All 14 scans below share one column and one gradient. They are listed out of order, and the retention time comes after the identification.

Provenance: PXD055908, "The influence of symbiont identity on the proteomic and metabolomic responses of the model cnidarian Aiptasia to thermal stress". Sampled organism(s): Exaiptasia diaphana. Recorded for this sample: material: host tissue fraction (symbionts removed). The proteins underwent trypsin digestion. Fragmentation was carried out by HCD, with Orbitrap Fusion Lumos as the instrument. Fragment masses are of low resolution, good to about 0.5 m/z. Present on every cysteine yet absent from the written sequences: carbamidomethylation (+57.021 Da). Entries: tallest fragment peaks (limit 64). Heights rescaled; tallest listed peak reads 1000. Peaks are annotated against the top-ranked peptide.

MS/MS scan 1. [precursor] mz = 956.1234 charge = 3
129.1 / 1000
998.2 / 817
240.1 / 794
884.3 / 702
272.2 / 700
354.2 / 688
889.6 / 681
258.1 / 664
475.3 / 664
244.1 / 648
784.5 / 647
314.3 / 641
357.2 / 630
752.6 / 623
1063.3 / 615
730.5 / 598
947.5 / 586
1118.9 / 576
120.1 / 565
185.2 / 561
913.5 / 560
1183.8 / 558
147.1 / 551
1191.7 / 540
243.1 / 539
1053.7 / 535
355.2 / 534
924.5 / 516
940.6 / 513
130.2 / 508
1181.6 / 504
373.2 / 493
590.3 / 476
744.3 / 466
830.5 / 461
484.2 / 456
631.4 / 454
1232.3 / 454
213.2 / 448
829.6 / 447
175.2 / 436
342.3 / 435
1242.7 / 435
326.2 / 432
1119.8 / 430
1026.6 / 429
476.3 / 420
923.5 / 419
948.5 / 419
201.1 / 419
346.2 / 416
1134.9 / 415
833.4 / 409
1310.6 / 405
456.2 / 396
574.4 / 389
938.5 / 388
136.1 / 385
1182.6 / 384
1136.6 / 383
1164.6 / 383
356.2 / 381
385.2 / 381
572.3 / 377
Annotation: 129.1 -> y1-H2O | 147.1 -> y1 | 258.1 -> b2 | 346.2 -> y3 | 475.3 -> y4 | 574.4 -> y5 | 833.4 -> y14²⁺ | 884.3 -> y15²⁺ | 913.5 -> y23³⁺ | 924.5 -> y8 | 940.6 -> y16²⁺ | 998.2 -> y17²⁺ | 1053.7 -> y9 | 1181.6 -> y10 | 1182.6 -> y10 13C | 1183.8 -> y20²⁺ | 1310.6 -> y11
Potential peptides:
- EQNEELEDITELLEQEHNVVEAQK 0.99
RT (min): 69.1

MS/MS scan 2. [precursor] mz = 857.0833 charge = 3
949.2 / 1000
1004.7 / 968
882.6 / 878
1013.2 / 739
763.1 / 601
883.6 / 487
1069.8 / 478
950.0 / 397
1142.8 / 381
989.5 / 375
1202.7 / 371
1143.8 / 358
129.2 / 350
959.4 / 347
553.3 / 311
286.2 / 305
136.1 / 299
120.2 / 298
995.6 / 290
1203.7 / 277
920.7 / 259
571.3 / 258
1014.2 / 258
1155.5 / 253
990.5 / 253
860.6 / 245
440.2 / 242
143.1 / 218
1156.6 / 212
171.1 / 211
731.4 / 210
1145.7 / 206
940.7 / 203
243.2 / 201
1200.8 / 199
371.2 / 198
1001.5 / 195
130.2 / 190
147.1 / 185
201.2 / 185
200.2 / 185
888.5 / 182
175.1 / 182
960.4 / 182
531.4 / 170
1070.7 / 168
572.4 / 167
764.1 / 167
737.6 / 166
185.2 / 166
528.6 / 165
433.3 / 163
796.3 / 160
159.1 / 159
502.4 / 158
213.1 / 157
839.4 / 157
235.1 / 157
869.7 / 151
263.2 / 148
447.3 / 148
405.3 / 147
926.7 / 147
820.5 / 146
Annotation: 129.2 -> y1-H2O | 136.1 -> imm(Y) | 147.1 -> y1 | 243.2 -> y2-NH3 | 502.4 -> y4 | 731.4 -> y6 | 796.3 -> b6 | 860.6 -> y7 | 959.4 -> b7 | 960.4 -> b7 13C | 989.5 -> y8 | 990.5 -> y8 13C | 1145.7 -> y10 | 1155.5 -> b9 | 1156.6 -> b9 13C | 1202.7 -> y11
Potential peptides:
- YLDEDCYPVVLGGVEETQELLK 0.99
RT (min): 73.2

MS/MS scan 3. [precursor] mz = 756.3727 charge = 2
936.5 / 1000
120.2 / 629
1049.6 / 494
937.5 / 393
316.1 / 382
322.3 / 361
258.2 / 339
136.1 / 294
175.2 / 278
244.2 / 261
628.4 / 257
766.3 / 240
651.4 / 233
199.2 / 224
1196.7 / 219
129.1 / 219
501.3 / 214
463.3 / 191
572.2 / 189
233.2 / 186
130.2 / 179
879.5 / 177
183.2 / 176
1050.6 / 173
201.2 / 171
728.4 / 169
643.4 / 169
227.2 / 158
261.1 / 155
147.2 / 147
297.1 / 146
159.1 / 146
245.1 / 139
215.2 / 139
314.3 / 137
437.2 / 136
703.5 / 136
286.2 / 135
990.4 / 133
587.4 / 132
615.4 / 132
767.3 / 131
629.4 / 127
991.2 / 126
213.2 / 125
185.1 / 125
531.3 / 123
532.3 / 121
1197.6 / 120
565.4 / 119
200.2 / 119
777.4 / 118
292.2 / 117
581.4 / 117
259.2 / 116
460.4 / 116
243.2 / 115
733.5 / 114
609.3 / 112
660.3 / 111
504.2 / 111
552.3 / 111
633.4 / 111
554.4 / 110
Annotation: 120.2 -> imm(F) | 175.2 -> y1 | 185.1 -> b2-H2O | 316.1 -> b3 | 322.3 -> y2 | 437.2 -> y3 | 463.3 -> b4 | 552.3 -> y4 | 615.4 -> b6-H2O | 633.4 -> b6 | 651.4 -> y5 | 728.4 -> b7-H2O | 766.3 -> y6 | 767.3 -> y6 13C | 879.5 -> y7 | 936.5 -> y8 | 937.5 -> y8 13C | 1049.6 -> y9 | 1050.6 -> y9 13C | 1196.7 -> y10 | 1197.6 -> y10 13C
Potential peptides:
- SDIFLGLDVDDFR 0.99
RT (min): 72.8

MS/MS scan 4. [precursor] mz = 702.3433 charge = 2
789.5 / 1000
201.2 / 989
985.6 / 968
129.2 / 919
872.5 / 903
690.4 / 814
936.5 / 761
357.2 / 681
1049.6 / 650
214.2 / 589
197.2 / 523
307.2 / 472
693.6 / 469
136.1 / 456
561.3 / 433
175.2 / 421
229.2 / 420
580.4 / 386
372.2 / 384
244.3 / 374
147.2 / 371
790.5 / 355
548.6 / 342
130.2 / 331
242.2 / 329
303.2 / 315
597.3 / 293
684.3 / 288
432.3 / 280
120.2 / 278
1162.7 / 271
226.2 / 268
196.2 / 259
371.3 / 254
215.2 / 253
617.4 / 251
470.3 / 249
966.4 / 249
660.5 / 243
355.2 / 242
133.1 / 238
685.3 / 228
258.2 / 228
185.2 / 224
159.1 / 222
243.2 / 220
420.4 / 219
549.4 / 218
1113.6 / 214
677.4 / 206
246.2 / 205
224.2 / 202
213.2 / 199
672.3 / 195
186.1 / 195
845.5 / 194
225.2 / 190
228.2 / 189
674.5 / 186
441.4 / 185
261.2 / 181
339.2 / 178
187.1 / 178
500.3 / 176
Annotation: 129.2 -> y1-H2O | 147.2 -> y1 | 214.2 -> a2 | 224.2 -> b2-H2O | 242.2 -> b2 | 307.2 -> y2 | 339.2 -> y5²⁺ | 371.3 -> b3 | 420.4 -> y3 | 597.3 -> b5-NH3 | 677.4 -> y5 | 693.6 -> precursor-H2O²⁺ | 790.5 -> y6 | 966.4 -> b8-H2O | 1162.7 -> y9
Potential peptides:
- QIENELQEICK 0.99
RT (min): 38.8

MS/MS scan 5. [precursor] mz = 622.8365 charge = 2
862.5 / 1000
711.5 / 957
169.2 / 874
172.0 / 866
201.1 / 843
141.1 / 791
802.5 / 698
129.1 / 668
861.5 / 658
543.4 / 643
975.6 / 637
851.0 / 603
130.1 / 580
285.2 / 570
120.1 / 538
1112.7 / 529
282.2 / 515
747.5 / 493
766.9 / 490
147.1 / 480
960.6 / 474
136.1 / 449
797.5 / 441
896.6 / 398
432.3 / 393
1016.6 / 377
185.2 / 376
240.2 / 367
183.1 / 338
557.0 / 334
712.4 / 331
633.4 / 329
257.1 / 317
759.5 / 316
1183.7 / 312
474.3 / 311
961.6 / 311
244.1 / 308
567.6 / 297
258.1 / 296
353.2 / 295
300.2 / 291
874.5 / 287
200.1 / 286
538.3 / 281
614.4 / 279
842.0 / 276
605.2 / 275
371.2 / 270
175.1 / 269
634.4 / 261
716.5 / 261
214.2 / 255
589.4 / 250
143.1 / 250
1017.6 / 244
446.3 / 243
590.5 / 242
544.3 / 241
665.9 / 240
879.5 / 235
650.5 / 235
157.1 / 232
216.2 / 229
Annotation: 129.1 -> y1-H2O | 136.1 -> imm(Y) | 147.1 -> y1 | 201.1 -> a2 | 282.2 -> b3-H2O | 300.2 -> b3 | 353.2 -> b4-H2O | 371.2 -> b4 | 446.3 -> y3 | 543.4 -> y4 | 544.3 -> y4 13C | 711.5 -> y6 | 712.4 -> y6 13C | 874.5 -> y7 | 1016.6 -> y9 | 1017.6 -> y9 13C
Potential peptides:
- EVAAYPAPWLK 0.99
RT (min): 50.9

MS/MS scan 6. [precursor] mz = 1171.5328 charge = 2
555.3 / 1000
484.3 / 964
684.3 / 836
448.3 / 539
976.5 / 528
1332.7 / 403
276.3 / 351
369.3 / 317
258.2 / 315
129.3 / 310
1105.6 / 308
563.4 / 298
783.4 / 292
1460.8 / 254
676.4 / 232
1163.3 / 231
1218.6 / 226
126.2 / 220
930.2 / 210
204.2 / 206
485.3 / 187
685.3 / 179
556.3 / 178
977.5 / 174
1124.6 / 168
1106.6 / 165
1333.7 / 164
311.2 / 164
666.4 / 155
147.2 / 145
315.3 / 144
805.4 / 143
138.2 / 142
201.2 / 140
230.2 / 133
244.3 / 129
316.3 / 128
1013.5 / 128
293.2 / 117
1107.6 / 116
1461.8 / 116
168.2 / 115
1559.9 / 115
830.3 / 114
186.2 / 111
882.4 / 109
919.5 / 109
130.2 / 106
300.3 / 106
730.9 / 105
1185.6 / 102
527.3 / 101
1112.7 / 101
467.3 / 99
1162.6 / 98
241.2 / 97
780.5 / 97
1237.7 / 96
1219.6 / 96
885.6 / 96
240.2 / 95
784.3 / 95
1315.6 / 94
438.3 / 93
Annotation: 129.3 -> y1-H2O | 147.2 -> y1 | 241.2 -> b2 | 258.2 -> y2-H2O | 276.3 -> y2 | 369.3 -> b3 | 448.3 -> y4 | 467.3 -> b4-NH3 | 484.3 -> b4 | 485.3 -> b4 13C | 527.3 -> a5 | 555.3 -> b5 | 556.3 -> b5 13C | 563.4 -> y5 | 666.4 -> b6-H2O | 676.4 -> y6 | 684.3 -> b6 | 685.3 -> b6 13C | 730.9 -> y13²⁺ | 780.5 -> y14²⁺ | 783.4 -> b7 | 784.3 -> b7 13C | 805.4 -> y7 | 830.3 -> y15²⁺ | 882.4 -> b8 | 919.5 -> y8 | 930.2 -> y17²⁺ | 976.5 -> y9 | 977.5 -> y9 13C | 1105.6 -> y10 | 1106.6 -> y10 13C | 1124.6 -> b10 | 1162.6 -> precursor-H2O²⁺ | 1218.6 -> y11 | 1219.6 -> y11 13C | 1237.7 -> b11 | 1315.6 -> y12-NH3 | 1332.7 -> y12 | 1333.7 -> y12 13C | 1460.8 -> y13 | 1461.8 -> y13 13C | 1559.9 -> y14
Potential peptides:
- [-17.0265]-QEQDAEVVKNLEGNELDGDEK 0.99
RT (min): 54.4

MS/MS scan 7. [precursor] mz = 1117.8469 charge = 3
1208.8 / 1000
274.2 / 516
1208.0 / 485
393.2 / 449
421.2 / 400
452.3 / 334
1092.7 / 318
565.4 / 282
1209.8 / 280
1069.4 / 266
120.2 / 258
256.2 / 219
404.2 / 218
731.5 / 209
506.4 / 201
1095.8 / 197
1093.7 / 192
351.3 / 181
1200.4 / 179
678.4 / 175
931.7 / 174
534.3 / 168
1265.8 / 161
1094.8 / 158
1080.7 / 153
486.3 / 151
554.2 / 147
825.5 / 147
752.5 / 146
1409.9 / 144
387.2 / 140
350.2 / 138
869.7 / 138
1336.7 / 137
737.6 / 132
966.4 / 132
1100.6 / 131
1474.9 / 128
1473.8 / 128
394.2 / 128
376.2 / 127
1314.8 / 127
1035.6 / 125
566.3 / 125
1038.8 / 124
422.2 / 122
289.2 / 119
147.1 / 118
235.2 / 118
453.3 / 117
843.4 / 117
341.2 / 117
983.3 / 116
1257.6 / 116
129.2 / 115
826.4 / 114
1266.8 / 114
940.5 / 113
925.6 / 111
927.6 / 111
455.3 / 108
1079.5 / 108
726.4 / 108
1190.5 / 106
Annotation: 120.2 -> imm(F) | 129.2 -> y1-H2O | 147.1 -> y1 | 256.2 -> b3-H2O | 274.2 -> b3 | 351.3 -> y3 | 393.2 -> a4 | 421.2 -> b4 | 422.2 -> b4 13C | 452.3 -> y4 | 453.3 -> y4 13C | 506.4 -> a5 | 534.3 -> b5 | 565.4 -> y5 | 566.3 -> y5 13C | 678.4 -> y6 | 737.6 -> y13²⁺ | 825.5 -> y7 | 931.7 -> y16²⁺ | 1035.6 -> y9 | 1092.7 -> y10 | 1093.7 -> y10 13C | 1265.8 -> y22²⁺ | 1336.7 -> y12 | 1409.9 -> y24²⁺ | 1473.8 -> y13 | 1474.9 -> y13 13C
Potential peptides:
- ASDFICQDPENNVCEVHEDGPLFILTGFK 0.99
RT (min): 72.5

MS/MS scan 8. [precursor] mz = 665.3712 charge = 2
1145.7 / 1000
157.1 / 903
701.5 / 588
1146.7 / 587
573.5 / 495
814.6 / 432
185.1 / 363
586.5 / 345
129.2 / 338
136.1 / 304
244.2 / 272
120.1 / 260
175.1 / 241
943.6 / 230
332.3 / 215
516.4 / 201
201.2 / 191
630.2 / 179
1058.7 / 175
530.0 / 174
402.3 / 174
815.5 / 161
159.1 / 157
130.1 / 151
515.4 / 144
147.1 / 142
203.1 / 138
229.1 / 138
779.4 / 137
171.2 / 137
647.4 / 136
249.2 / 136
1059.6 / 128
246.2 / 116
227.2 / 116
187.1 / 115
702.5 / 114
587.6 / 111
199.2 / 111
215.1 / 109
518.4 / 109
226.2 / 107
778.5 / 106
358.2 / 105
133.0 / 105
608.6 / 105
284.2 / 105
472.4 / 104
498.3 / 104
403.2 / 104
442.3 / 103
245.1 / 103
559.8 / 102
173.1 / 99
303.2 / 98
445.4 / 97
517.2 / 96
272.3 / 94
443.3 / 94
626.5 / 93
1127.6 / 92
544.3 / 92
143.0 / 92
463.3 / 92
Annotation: 157.1 -> a2 or y1-H2O | 175.1 -> y1 | 185.1 -> b2 | 244.2 -> a3 | 272.3 -> b3 | 303.2 -> y2 | 402.3 -> y3 | 472.4 -> y8²⁺ | 498.3 -> b5-H2O | 515.4 -> y4 | 516.4 -> b5 | 530.0 -> y9²⁺ | 573.5 -> y10²⁺ | 586.5 -> y5 | 587.6 -> y5 13C | 701.5 -> y6 | 702.5 -> y6 13C | 814.6 -> y7 | 815.5 -> y7 13C | 943.6 -> y8 | 1058.7 -> y9 | 1059.6 -> y9 13C | 1145.7 -> y10 | 1146.7 -> y10 13C
Potential peptides:
- AISDELDALVKR 0.99
RT (min): 51.7

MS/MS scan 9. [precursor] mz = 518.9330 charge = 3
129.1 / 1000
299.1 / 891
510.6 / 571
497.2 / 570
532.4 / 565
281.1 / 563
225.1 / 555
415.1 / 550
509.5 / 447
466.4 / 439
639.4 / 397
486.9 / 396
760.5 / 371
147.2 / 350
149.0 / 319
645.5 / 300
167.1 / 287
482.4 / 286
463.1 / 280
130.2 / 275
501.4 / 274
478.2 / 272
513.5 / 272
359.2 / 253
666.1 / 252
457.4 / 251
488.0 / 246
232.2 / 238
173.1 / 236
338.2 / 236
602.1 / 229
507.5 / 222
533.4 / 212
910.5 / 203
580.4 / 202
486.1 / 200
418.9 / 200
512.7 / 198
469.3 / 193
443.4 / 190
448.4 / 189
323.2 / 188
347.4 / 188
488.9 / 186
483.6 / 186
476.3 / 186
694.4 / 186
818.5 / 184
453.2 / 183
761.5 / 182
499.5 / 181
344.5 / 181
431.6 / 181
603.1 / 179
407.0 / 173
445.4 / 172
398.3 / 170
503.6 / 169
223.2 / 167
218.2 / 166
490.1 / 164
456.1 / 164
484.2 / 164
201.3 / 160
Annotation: 129.1 -> y1-H2O | 147.2 -> y1 | 218.2 -> y2 | 225.1 -> b2 | 323.2 -> y6²⁺ | 338.2 -> b3 | 347.4 -> y3 | 398.3 -> b7²⁺ | 431.6 -> y8²⁺ | 456.1 -> b8²⁺ | 466.4 -> b4 | 532.4 -> y5 | 533.4 -> y5 13C | 580.4 -> b5 | 645.5 -> y6 | 666.1 -> y12²⁺ | 694.4 -> b6 | 760.5 -> y7 | 761.5 -> y7 13C | 910.5 -> b8
Potential peptides:
- SHIQNNTDIGKEAK 0.99
RT (min): 11.9

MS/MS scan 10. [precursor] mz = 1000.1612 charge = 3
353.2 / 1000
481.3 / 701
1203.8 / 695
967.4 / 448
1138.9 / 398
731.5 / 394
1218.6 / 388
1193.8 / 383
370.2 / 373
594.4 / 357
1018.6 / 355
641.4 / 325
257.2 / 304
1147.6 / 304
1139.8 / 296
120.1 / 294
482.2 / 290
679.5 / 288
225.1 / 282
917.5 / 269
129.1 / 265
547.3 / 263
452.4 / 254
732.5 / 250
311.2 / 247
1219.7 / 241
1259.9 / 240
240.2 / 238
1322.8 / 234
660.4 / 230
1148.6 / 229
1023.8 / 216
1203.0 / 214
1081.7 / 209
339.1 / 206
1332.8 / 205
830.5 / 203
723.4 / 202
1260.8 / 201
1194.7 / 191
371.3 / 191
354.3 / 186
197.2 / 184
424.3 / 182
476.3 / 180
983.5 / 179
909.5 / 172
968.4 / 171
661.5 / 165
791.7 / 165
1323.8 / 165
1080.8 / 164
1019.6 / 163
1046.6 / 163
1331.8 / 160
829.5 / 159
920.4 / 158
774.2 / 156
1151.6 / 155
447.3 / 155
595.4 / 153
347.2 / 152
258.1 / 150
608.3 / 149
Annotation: 129.1 -> y1-H2O | 197.2 -> a2 | 225.1 -> b2 | 347.2 -> y3 | 353.2 -> b3 | 354.3 -> b3 13C | 476.3 -> y4 | 481.3 -> b4 | 482.2 -> b4 13C | 547.3 -> y5 | 594.4 -> b5 | 595.4 -> b5 13C | 660.4 -> y6 | 723.4 -> b6 | 731.5 -> y7 | 774.2 -> y15²⁺ | 829.5 -> y16-H2O²⁺ | 830.5 -> y8 | 909.5 -> y18²⁺ | 917.5 -> y9 | 967.4 -> y19²⁺ | 1018.6 -> y10 | 1019.6 -> y10 13C | 1023.8 -> y20²⁺ | 1138.9 -> y22²⁺ | 1147.6 -> y11 | 1148.6 -> y11 13C | 1203.0 -> y23²⁺ | 1218.6 -> y12 | 1219.7 -> y12 13C | 1259.9 -> y24²⁺ | 1331.8 -> y13
Potential peptides:
- [-17.0265]-QLQQLEDDLDAAESKLAETSVALAEAEK 0.99
RT (min): 83.6

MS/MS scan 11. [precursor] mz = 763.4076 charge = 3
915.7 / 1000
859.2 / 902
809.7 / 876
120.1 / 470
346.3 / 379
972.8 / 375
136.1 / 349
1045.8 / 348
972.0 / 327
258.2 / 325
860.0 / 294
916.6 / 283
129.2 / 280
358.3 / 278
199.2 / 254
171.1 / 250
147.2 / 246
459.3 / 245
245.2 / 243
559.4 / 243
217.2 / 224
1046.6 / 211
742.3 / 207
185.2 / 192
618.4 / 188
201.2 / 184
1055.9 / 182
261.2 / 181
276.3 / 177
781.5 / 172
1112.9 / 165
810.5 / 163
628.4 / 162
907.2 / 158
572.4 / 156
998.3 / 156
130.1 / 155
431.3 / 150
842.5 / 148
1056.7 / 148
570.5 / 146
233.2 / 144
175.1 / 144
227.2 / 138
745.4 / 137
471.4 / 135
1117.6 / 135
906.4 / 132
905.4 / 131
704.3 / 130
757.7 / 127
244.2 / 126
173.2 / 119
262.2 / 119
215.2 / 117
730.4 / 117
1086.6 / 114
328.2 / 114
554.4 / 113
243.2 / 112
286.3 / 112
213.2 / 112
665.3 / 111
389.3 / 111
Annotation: 120.1 -> imm(F) | 147.2 -> y1 | 171.1 -> a2 | 199.2 -> b2 | 258.2 -> y2-H2O | 276.3 -> y2 | 328.2 -> b3-H2O | 346.3 -> b3 | 389.3 -> y3 | 431.3 -> a4 | 459.3 -> b4 | 554.4 -> b5-H2O | 559.4 -> y10²⁺ | 572.4 -> b5 | 618.4 -> y6 | 730.4 -> y13²⁺ | 757.7 -> precursor-H2O³⁺ | 809.7 -> y15²⁺ | 859.2 -> y16²⁺ | 915.7 -> y17²⁺ | 972.0 -> y18²⁺ | 1045.8 -> y19²⁺ | 1117.6 -> y10
Potential peptides:
- TPFLLVGTQVDLRDDAGTLEK 0.99
RT (min): 62.5

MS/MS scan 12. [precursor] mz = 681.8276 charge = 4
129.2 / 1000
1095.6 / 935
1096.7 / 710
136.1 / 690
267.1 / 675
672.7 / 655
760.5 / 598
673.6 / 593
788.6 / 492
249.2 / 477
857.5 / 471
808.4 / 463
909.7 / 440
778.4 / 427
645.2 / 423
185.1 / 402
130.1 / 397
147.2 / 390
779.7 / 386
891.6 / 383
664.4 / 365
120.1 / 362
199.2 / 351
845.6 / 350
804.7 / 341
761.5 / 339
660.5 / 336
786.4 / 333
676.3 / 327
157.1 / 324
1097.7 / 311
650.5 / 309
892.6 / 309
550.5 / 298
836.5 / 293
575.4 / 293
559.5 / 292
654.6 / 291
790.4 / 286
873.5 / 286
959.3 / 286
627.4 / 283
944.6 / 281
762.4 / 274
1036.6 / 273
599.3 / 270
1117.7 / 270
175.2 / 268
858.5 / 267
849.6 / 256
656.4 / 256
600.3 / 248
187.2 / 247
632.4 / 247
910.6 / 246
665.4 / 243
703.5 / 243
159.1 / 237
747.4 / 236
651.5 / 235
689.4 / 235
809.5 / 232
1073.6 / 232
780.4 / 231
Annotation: 129.2 -> y1-H2O | 136.1 -> imm(Y) | 147.2 -> y1 | 157.1 -> a2 | 185.1 -> b2 | 559.5 -> y9²⁺ | 575.4 -> b10²⁺ | 632.4 -> y5-H2O | 645.2 -> b6 | 650.5 -> y5 | 747.4 -> b13²⁺ | 778.4 -> y6 | 780.4 -> a7 | 788.6 -> y13²⁺ | 790.4 -> b7-H2O | 804.7 -> b14²⁺ | 808.4 -> b7 | 809.5 -> b7 13C | 873.5 -> y7-H2O | 891.6 -> y7 | 909.7 -> y15²⁺ | 959.3 -> y16²⁺ | 1036.6 -> b9 | 1095.6 -> b19²⁺ | 1117.7 -> y9
Potential peptides:
- SPDDETYVEISKENPEIQDM[+15.9949]IKK 0.99
RT (min): 42.1

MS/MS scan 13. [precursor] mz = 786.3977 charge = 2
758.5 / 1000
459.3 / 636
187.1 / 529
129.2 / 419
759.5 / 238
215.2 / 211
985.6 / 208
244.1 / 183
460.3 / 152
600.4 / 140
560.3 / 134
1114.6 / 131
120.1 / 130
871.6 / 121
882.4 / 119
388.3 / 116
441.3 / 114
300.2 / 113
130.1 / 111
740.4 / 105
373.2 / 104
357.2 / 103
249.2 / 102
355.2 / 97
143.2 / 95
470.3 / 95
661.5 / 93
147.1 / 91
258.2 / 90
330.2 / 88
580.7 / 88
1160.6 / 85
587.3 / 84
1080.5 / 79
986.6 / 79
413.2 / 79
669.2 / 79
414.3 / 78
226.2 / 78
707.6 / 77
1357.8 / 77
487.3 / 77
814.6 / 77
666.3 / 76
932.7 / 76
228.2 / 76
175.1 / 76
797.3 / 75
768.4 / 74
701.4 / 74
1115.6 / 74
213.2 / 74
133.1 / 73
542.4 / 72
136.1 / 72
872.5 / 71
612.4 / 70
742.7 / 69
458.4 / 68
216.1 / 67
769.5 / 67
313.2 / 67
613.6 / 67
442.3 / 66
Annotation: 129.2 -> y1-H2O | 147.1 -> y1 | 187.1 -> a2 | 215.2 -> b2 | 313.2 -> b3-NH3 | 330.2 -> b3 | 441.3 -> b4-NH3 or y5-H2O | 458.4 -> b4 | 459.3 -> y5 | 460.3 -> y5 13C | 542.4 -> y6-H2O | 560.3 -> y6 | 587.3 -> b5 | 661.5 -> y7 | 701.4 -> b6 | 740.4 -> y8-H2O | 758.5 -> y8 | 759.5 -> y8 13C | 797.3 -> b7-NH3 | 814.6 -> b7 | 871.6 -> y9 | 872.5 -> y9 13C | 985.6 -> y10 | 986.6 -> y10 13C | 1114.6 -> y11 | 1115.6 -> y11 13C | 1357.8 -> y13
Potential peptides:
- TIDQENLPTTPGSAK 0.99
RT (min): 30.2

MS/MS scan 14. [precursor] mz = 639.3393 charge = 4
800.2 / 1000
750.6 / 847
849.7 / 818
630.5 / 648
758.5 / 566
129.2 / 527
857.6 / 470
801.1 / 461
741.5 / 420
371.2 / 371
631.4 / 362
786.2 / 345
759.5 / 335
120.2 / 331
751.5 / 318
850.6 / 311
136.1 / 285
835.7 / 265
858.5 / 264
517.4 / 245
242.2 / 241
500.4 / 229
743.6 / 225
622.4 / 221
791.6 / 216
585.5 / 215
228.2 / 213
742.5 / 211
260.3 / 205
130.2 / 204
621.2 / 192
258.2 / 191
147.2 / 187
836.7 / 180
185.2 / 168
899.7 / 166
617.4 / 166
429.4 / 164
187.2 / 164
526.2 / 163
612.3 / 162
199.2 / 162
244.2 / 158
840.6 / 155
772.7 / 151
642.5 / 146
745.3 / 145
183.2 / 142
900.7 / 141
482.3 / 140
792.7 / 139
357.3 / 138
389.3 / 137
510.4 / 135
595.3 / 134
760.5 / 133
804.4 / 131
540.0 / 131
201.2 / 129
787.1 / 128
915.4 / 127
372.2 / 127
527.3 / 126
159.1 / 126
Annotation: 129.2 -> y1-H2O | 147.2 -> y1 | 242.2 -> b2 | 260.3 -> y2 | 357.3 -> b3 | 389.3 -> y3 | 429.4 -> y7²⁺ | 517.4 -> y4 | 585.5 -> b5 | 630.5 -> y5 | 741.5 -> b13-H2O²⁺ or y6-NH3 | 750.6 -> b13²⁺ | 758.5 -> y6 | 759.5 -> y6 13C | 800.2 -> b14²⁺ | 840.6 -> y7-NH3 or b15-H2O²⁺ | 849.7 -> b15²⁺ | 857.6 -> y7 | 858.5 -> y7 13C
Potential peptides:
- LKDLDGLQDDRDDVVVQLQELK 0.99
RT (min): 58.9